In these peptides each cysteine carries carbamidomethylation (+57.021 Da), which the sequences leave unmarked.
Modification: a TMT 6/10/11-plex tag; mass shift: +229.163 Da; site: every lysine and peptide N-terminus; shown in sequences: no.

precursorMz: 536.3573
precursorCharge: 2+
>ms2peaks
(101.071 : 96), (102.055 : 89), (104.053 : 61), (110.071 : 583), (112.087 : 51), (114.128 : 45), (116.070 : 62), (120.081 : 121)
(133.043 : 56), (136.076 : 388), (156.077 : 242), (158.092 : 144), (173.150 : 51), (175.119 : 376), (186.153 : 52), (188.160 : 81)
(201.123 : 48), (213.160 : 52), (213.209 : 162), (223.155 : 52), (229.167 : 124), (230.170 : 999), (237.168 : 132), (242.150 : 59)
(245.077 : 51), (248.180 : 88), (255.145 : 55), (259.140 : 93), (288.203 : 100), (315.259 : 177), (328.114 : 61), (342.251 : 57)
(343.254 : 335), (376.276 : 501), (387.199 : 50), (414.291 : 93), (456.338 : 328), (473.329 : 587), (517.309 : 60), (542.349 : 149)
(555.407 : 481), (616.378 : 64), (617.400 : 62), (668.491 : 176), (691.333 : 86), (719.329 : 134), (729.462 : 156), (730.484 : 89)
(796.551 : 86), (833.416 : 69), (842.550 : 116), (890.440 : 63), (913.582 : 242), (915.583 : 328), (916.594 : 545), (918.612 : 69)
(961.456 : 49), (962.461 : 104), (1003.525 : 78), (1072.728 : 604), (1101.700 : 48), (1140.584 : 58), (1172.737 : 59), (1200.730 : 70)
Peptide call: LLVLQTR (prob. 99%)
Modifications: only the fixed ones | Elemental formula: C46[13C]4H91N12[15N]O12 | Precursor mass error: -1.3 ppm | Explained intensity: 34% | Cleavages seen: 6 of 6 | Source protein: A-kinase anchor protein 9 (AKAP9, Q99996) | Location: 1270-1276 | Taxon: Homo sapiens | Order taken from the database: none
Peak annotations: [(101.071, "immonium Q"), (112.087, "immonium R-NH3"), (158.092, "y1-NH3"), (175.119, "y1"), (230.170, "whole tag"), (259.140, "y2-NH3"), (315.259, "a1"), (343.254, "b1"), (387.199, "y3-NH3"), (456.338, "b2"), (517.309, "y4"), (555.407, "b3"), (616.378, "y5"), (668.491, "b4"), (729.462, "y6"), (796.551, "b5")]

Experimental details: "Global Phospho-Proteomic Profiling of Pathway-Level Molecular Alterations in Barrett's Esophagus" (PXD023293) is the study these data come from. The biological material was derived from Homo sapiens. Sample details: material: esophageal biopsy; multiplexed: Barrett's esophagus, paired adjacent normal and non-Barrett's control biopsies. Digestion enzyme: trypsin. Instrument used: Q Exactive HF-X. Note that fragments of known charge are reported as if singly charged.